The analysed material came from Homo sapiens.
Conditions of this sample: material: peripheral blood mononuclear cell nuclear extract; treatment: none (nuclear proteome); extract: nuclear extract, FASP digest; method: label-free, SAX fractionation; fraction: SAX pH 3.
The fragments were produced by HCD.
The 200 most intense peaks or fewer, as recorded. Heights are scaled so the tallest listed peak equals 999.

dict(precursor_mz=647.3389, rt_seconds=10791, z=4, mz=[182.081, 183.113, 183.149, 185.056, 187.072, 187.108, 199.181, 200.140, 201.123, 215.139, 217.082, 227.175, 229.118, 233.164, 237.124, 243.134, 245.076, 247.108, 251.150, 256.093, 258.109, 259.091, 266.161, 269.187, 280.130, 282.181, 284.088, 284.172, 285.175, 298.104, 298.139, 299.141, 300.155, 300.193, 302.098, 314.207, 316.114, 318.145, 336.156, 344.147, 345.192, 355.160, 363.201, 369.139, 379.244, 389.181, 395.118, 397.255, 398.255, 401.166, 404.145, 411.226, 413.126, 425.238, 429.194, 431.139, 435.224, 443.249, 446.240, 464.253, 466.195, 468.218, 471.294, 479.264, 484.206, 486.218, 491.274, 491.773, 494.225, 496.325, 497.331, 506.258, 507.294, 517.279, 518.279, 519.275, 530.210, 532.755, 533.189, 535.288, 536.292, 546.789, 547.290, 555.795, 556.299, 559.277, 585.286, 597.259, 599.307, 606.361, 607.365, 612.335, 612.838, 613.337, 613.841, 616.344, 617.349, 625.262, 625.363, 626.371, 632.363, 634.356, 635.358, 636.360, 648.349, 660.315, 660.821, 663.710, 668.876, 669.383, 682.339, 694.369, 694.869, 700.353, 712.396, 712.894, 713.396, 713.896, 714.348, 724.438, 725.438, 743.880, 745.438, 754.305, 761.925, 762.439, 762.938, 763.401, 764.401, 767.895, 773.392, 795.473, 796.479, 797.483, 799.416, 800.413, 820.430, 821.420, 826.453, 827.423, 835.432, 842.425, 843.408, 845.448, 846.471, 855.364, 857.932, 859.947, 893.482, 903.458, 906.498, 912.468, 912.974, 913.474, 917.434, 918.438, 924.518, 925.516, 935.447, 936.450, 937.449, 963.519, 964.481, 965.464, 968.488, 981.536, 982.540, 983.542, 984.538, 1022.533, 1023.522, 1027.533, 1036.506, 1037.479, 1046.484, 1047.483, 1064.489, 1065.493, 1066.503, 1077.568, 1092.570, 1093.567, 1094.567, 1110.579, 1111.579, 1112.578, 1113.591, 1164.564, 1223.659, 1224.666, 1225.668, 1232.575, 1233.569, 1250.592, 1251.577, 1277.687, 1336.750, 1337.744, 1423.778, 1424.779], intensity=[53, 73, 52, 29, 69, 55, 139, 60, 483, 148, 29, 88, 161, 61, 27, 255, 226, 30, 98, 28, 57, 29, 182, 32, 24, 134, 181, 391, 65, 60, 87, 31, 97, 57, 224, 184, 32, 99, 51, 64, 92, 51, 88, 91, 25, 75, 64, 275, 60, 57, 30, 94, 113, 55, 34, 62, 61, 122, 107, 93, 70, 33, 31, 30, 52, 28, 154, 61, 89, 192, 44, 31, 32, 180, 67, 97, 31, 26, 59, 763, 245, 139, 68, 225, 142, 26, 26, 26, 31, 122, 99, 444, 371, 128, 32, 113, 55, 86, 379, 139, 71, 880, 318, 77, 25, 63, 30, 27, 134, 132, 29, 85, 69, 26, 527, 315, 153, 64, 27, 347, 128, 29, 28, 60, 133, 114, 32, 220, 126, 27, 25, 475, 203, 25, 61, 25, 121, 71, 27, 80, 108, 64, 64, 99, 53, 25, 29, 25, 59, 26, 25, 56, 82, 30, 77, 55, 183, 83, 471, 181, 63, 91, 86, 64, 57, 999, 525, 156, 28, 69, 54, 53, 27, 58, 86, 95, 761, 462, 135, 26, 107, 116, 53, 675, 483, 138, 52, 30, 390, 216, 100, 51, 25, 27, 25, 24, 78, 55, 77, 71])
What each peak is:
ion	m/z
y2	284.172
y3	397.255
y4	496.325
y5	625.363
y6	724.438
y7	795.473
y8	924.518
y9	981.536
y9^2	491.274
y10	1110.579
y10^2	555.795
y11	1223.659
y11^2	612.335
y12	1336.750
y12^2	668.876
y13	1423.778
y13^2	712.396
y14^2	761.925
y15^2	826.453
y17^2	912.468
b2	200.140
b3	363.201
b4	464.253
b5	535.288
b6	634.356
b7	763.401
b8	820.430
b9	935.447
b10	1064.489
b10^2	532.755
b12	1250.592
b13^2	682.339
y2-18	266.161
y3-18	379.244
y8-18	906.498
y9-18	963.519
y10-18	1092.570
y10-17	1093.567
y10-18^2	546.789
y17-18^2	903.458
y18-17^2	968.488
b2-17	183.113
b3-18	345.192
b4-18	446.240
b5-18	517.279
b6-18	616.344
b9-18	917.434
b10-18	1046.484
b12-18	1232.575
a5	507.294
a6	606.361
EG internal	187.072
VS internal	187.108
LL-28 internal	199.181
SL internal	201.123
LE-28 internal	215.139
DE-28 internal	217.082
LL internal	227.175
VE internal	229.118
LE internal	243.134
DE internal	245.076
IH internal	251.150
GEA internal	258.109
VSL-18 internal	282.181
EGD-18 internal	284.088
EGE-18 internal	298.104
AVE internal	300.155
VSL internal	300.193
EGD internal	302.098
SLL internal	314.207
EGE internal	316.114
AYT-18 internal	318.145
AYT internal	336.156
DEV internal	344.147
VEGD internal	401.166
EGDE internal	431.139
YTAV internal	435.224
SLLE internal	443.249
EVIH internal	479.264
y2 M+1	285.175
y3 M+1	398.255
y9^2 M+1	491.773
y4 M+1	497.331
b5-18 M+1	518.279
b5 M+1	536.292
y10-18^2 M+1	547.290
y10^2 M+1	556.299
a6 M+1	607.365
y11^2 M+1	612.838
y11^2 M+2	613.337
y11^2 M+3	613.841
b6-18 M+1	617.349
y5 M+1	626.371
b6 M+1	635.358
b6 M+2	636.360
y12^2 M+1	669.383
y13^2 M+1	712.894
y13^2 M+2	713.396
y13^2 M+3	713.896
y6 M+1	725.438
b7 M+1	764.401
y7 M+1	796.479
y7 M+2	797.483
y17^2 M+1	912.974
y17^2 M+2	913.474
b9-18 M+1	918.438
y8 M+1	925.516
b9 M+1	936.450
b9 M+2	937.449
y9 M+1	982.540
y9 M+2	983.542
y9 M+3	984.538
b10-18 M+1	1047.483
b10 M+1	1065.493
b10 M+2	1066.503
y10-17 M+1	1094.567
y10 M+1	1111.579
y10 M+2	1112.578
y10 M+3	1113.591
y11 M+1	1224.666
y11 M+2	1225.668
b12-18 M+1	1233.569
y12 M+1	1337.744
y13 M+1	1424.779
Ranking:
* KAYTAVEGDEVSLLEGEAVEVIHK	99%
Explained intensity: 85%
Order taken from the database: K1-A2, H23-K24